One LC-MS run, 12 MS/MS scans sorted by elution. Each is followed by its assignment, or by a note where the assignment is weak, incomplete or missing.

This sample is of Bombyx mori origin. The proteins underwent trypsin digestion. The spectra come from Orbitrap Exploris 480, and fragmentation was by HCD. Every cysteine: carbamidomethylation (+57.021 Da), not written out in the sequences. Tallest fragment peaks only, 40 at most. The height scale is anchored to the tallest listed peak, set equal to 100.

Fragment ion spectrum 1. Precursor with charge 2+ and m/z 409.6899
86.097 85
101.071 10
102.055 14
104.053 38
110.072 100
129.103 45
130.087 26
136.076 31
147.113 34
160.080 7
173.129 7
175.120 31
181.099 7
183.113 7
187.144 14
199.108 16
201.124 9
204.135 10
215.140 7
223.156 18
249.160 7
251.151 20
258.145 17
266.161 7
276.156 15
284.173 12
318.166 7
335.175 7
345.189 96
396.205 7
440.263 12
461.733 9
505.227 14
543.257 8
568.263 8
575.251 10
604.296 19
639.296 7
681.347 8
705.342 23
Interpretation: [+26.0157]-EAQEMGK (45%); else none of these (55%)
Assignments: imm. Q 101.07; imm. E 102.06; imm. M 104.05; y1-H2O 129.10; y1-NH3 130.09; y1 147.11; a2 199.11; y2 204.14; y3 335.18; y5-NH3 575.25

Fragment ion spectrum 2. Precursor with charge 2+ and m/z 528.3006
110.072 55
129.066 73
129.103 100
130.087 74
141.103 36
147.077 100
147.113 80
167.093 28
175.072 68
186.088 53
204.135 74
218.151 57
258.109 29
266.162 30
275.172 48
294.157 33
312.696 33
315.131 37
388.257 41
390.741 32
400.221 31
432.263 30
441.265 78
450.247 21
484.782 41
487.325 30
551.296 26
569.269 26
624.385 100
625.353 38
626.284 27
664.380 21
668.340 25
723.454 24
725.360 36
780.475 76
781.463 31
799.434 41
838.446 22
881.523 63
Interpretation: not identified

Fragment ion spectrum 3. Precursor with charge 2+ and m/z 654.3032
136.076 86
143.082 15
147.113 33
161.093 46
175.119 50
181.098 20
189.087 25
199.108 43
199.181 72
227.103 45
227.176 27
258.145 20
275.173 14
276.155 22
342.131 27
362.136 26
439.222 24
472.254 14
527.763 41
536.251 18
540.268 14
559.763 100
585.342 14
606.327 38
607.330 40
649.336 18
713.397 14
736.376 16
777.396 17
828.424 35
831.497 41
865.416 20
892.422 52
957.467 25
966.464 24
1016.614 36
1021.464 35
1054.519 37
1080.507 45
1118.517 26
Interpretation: TSPEDQLM[+15.9949]VDR picked at isotope +1 (99%)
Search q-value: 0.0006 | Order not fixed by the main ion series: T1-S2, M8-D10
Assignments: a2 161.09; y1 175.12; b2 189.09; a3 258.15; PED internal 342.13; M[+15.9949]VD internal 362.14; y4-CH4SO 472.25; y9-CH4SO 2+ 527.76; y4 536.25; y9 2+ 559.76; y5-CH4SO 585.34; y5 649.34; y6-CH4SO 713.40; y6 777.40; y7-CH4SO 828.42; y7 892.42; y8-CH4SO 957.47; y8 1021.46; y9-CH4SO 1054.52; y9 1118.52

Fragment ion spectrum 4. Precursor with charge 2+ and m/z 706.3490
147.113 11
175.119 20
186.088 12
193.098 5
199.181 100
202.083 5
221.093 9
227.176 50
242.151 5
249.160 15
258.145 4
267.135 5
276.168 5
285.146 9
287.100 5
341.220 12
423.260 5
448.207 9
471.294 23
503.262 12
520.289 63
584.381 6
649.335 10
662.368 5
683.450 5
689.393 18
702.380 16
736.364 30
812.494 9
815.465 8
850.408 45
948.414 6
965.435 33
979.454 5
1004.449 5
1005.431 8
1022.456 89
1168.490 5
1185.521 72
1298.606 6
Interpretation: LLYGN[+0.9840]NSEPFTR (98%)
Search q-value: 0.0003 | Order not fixed by the main ion series: P9-F10
Assignments: y1 175.12; YG-CO internal 193.10; a2 199.18; NS internal 202.08; YG internal 221.09; b2 227.18; y2 276.17; GN[+0.9840]N internal 287.10; y4-NH3 503.26; y4 520.29; y5 649.34; y6 736.36; y7 850.41; y8-NH3 948.41; y8 965.44; y9-H2O 1004.45; y9-NH3 1005.43; y9 1022.46; y10-NH3 1168.49; y10 1185.52; y11 1298.61

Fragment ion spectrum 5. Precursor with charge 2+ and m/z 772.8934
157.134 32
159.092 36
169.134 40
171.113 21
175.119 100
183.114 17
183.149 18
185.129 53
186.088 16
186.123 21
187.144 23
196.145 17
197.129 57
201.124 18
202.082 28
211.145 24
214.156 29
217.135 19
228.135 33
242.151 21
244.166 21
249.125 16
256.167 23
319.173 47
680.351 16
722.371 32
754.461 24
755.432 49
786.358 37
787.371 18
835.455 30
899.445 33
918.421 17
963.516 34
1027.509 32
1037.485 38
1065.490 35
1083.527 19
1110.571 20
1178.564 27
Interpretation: LAANFQIMM[+15.9949]YVAR picked at isotope +1 (55%); else LAANFQIM[+15.9949]MYVAR picked at isotope +1 (40%)
Assignments for the first candidate: a2 157.13; y1 175.12; b2 185.13; b3 256.17; y6-CH4SO 722.37; y6 786.36; y7-CH4SO 835.46; y7 899.45; y8-CH4SO 963.52; y8 1027.51

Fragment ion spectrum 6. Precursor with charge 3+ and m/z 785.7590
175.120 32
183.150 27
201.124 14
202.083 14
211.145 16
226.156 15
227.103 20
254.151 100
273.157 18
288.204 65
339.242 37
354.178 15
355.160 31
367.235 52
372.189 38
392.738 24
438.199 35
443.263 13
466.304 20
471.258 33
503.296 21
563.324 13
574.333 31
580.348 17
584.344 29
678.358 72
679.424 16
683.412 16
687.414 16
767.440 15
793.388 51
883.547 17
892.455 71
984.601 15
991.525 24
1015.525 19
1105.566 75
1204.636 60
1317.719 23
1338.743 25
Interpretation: SGGVAVLVGM[+15.9949]GAPEQTVPLAGALSR picked at isotope +2 (99%)
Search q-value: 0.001 | Order not fixed by the main ion series: S1-G3, V4-A5, G9-A12, P13-T16, G21-S24
Assignments: y1 175.12; b3 202.08; b5-H2O 354.18; PEQ internal 355.16; b5 372.19; y8 2+ 392.74; a6 443.26; b6 471.26; y5 503.30; y6 574.33; b7 584.34; b8 683.41; y7 687.41; y8-NH3 767.44; y9 883.55; b12 1015.53; y13 1338.74

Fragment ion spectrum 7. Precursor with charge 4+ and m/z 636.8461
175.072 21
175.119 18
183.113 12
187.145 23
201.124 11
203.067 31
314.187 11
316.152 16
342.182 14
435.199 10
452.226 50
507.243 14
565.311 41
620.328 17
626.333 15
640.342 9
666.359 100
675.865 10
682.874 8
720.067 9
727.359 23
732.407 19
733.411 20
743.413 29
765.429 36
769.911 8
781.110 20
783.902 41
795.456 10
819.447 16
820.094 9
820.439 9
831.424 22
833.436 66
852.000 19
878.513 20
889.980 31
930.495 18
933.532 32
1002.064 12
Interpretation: SDLAGPHYLLDRDLVLVTINYR picked at isotope +1 (99%)
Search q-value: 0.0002 | Order not fixed by the main ion series: A4-P6, L10-D13, N20-Y21
Assignments: a2 175.07; y1 175.12; VT-H2O internal 183.11; VT internal 201.12; b2 203.07; b3 316.15; y3-NH3 435.20; y3 452.23; y4 565.31; y5 666.36; b13 2+ 727.36; y19 3+ 743.41; y6 765.43; y20 3+ 781.11; b14 2+ 783.90; y13 2+ 795.46; y21 3+ 819.45; b15 2+ 833.44; y14 2+ 852.00; y7 878.51; b16 2+ 889.98; y15 2+ 933.53; y16 2+ 1002.06

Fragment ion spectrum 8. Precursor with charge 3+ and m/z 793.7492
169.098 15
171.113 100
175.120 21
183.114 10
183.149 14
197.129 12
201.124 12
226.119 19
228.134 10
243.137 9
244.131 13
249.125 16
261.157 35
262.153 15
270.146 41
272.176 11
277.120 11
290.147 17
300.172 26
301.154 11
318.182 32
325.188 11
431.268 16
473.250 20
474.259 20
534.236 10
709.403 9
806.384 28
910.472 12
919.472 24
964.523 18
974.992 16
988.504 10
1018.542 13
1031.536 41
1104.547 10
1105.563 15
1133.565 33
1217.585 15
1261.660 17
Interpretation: [+42.0106]-FKIETETNLKDVLSNMNVNK (80%); else none of these (20%)
Assignments: LS-H2O internal 183.11; LS internal 201.12; NL internal 228.13; IE internal 243.14; y2-NH3 244.13; y2 261.16; b2-H2O 300.17; b2-NH3 301.15; b2 318.18; b3 431.27; y7 806.38; y16 2+ 910.47; y8 919.47; y17 2+ 974.99; y9 1018.54; y18 2+ 1031.54; y10 1133.57; y11 1261.66

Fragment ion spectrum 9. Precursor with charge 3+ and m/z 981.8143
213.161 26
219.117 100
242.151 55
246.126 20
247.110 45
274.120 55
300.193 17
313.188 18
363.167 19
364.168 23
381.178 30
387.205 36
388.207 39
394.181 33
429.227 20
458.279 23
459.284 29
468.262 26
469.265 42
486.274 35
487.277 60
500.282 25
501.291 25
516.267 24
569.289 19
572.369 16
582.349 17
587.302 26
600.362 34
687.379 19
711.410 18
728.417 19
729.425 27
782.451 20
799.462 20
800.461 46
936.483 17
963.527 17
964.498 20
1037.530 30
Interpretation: M[+15.9949]VFADASSINNHLYN[+0.9840]LVTGGDYINAVK (20%); else M[+15.9949]VFADASSINN[+0.9840]HLYNLVTGGDYINAVK (20%); else M[+15.9949]VFADASSIN[+0.9840]NHLYNLVTGGDYINAVK (15%); else M[+15.9949]VFADASSINNHLYNLVTGGDYINAVK picked at isotope +1 (5%); else none of these (40%)
Assignments for the first candidate: a2 219.12; b2 247.11; y3-NH3 300.19; b3 394.18; y9 936.48; y10 1037.53

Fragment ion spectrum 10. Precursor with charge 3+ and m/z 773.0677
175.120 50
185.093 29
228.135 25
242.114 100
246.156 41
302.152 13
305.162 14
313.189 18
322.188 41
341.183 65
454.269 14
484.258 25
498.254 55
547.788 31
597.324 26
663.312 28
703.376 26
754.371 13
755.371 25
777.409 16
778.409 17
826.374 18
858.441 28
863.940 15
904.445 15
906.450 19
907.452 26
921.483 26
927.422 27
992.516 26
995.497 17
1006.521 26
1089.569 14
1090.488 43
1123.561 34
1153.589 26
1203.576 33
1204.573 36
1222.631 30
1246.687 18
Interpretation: KICLLDDHVVMAFAGLTADAR picked at isotope +1 (90%)
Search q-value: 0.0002 | Order not fixed by the main ion series: K1-D7, F13-A14, G15-D19
Assignments: y1 175.12; y2 246.16; VMA internal 302.15; b8 2+ 498.25; b9 2+ 547.79; b10 2+ 597.32; y7 703.38; b7 858.44; y9 921.48; y10 992.52; b8 995.50; y11 1123.56; y12 1222.63

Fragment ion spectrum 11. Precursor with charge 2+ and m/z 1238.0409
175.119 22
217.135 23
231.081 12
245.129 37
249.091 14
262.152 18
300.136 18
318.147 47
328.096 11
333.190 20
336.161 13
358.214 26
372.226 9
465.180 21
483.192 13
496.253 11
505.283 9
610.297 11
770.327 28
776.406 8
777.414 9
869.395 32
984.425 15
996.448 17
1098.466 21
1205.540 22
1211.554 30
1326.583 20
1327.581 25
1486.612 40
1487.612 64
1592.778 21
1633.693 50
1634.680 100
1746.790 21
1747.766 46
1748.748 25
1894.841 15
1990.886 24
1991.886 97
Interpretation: FSTM[+15.9949]PFLFCDLNDVCNYASR picked at isotope +2 (99%)
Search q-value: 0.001 | Order not fixed by the main ion series: F1-T3, P5-L7
Assignments: y1 175.12; TM[+15.9949]-H2O internal 231.08; y2-NH3 245.13; TM[+15.9949] internal 249.09; y2 262.15; b3-H2O 318.15; y3 333.19; b3 336.16; PFL internal 358.21; b4-H2O 465.18; b4 483.19; y4 496.25; PFLF internal 505.28; y5 610.30; y6 770.33; b7-CH4SO 776.41; b7-CH4SO isotope 777.41; y7 869.40; y8 984.43; y9 1098.47; y10 1211.55; y11 1326.58; y11 isotope 1327.58; y12 1486.61; y12 isotope 1487.61; y13 1633.69; y16 1990.89; y16 isotope 1991.89

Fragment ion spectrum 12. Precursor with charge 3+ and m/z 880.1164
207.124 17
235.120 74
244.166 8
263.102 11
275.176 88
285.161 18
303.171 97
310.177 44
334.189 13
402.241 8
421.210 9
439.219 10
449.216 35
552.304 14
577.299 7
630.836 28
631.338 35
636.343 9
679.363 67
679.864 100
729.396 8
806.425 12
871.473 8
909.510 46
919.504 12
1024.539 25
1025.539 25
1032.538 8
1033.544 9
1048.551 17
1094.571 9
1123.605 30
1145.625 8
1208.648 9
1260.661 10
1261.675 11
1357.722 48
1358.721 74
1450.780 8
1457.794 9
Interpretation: ARHTLSGRDFTSYINDIIGEFPK picked at isotope +1 (55%); else none of these (45%)
Assignments: y2 244.17; y7 2+ 402.24; y5 577.30; y9 1032.54; y9 isotope 1033.54; y10 1145.63